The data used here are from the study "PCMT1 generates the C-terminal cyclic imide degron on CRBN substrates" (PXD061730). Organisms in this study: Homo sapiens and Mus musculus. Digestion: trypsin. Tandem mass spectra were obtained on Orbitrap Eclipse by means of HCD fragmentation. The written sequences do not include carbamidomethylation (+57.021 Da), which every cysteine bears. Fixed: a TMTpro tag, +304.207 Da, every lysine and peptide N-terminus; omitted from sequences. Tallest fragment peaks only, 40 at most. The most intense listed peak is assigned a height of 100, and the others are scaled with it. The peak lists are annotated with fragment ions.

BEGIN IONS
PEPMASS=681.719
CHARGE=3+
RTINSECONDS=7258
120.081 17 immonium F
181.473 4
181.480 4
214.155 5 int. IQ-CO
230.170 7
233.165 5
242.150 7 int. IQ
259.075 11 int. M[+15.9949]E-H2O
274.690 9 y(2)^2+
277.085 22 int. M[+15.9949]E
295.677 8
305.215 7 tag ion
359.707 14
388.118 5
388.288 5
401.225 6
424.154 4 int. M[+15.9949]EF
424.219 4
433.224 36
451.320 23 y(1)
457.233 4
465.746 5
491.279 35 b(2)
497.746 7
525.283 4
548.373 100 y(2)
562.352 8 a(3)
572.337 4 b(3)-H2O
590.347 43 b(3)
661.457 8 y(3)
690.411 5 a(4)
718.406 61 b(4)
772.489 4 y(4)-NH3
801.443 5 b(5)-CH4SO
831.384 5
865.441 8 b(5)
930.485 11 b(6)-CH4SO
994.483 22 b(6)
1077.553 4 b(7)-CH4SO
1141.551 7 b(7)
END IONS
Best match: GEVQM[+15.9949]EFIQLPK - secure, 99%
Elemental formula: C80[13C]14H153N17[15N]4O26S | Theoretical neutral mass: 2042.1367 Da | Intensity explained: 78% | Backbone bonds with an ion: 9 of 11 | Protein: Microtubule-associated protein 2 (Map2, P20357) | Residues: 1196-1207 | Organism: Mus musculus | Order taken from the database: G1-E2, I8-Q9